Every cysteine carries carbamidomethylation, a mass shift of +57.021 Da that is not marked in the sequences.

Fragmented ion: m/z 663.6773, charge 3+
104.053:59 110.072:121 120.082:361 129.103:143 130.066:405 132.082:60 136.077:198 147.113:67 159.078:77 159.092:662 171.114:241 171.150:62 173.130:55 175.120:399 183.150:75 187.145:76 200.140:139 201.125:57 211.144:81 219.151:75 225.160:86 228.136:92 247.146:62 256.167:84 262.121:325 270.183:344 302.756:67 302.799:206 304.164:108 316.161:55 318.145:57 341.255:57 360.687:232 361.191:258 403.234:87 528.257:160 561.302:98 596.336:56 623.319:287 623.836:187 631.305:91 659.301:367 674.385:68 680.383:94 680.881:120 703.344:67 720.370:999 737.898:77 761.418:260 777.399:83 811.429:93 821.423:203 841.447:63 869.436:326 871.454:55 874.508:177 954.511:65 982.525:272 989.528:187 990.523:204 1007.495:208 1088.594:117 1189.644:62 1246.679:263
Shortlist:
1. AVYHGMPLIWTPGYLDR | 99%
Modified residues: none
Elemental formula: C94H137N23O23S
Monoisotopic mass: 1987.9978 Da
Precursor error: +6.1 ppm
Explained intensity: 49%
Cleavages seen: 10 of 16
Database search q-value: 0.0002
Stretches of unproven order: A1-V2, Y3-G5, P7-L8, G13-Y14, L15-D16
Ion assignments: {"175.120": "y1", "403.234": "y3", "623.319": "y5", "720.370": "y6", "360.687": "y6(2+)", "821.423": "y7", "1007.495": "y8", "171.114": "b2", "528.257": "b5", "659.301": "b6", "869.436": "b8", "982.525": "b9", "703.344": "y6-NH3", "316.161": "b3-H2O", "841.447": "b15-H2O(2+)", "631.305": "a6", "183.150": "PL-CO internal", "211.144": "PL internal", "318.145": "PGY internal", "104.053": "imm. M", "110.072": "imm. H", "136.077": "imm. Y", "159.092": "imm. W"}
Likely also present: IGVVFNIGTVDISIKEER [z=3] - b3 270.183, y2 304.164, y4 561.302, y5 674.385, y6 761.418, y7 874.508, y8 989.528, y9 1088.594, y10 1189.644

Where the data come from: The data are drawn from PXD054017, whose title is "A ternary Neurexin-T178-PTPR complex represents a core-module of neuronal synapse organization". Species listed for the study: Mus musculus and Rattus norvegicus. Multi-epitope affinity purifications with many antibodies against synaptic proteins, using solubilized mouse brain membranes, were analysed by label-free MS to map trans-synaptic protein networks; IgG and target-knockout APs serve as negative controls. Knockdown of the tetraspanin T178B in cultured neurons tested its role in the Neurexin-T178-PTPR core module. Enzyme: trypsin. Fragmentation | HCD.